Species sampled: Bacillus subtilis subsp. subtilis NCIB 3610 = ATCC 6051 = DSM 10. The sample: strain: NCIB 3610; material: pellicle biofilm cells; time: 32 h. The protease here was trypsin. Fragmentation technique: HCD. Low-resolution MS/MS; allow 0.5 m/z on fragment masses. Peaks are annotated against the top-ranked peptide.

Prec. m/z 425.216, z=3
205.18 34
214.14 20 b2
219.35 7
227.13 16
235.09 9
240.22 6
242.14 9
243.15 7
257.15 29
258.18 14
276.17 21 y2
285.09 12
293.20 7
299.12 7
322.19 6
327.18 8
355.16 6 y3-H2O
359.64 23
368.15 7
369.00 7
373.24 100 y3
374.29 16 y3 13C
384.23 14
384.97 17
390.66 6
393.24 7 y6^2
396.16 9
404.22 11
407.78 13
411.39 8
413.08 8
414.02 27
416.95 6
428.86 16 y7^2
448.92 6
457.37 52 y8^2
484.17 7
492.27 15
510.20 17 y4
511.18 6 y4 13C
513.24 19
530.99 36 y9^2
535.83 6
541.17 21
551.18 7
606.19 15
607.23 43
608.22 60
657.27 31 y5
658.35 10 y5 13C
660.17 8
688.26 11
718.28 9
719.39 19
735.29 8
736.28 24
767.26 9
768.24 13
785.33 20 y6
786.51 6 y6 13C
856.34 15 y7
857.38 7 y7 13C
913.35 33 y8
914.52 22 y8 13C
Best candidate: NVFGAQFHPEK, 99%
PTMs: none | Chemical formula: C59H84N16O16 | Matched intensity: 41% | Bonds covered: 8 of 10 | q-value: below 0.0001 | Stretches of unproven order: N1-V2, E10-K11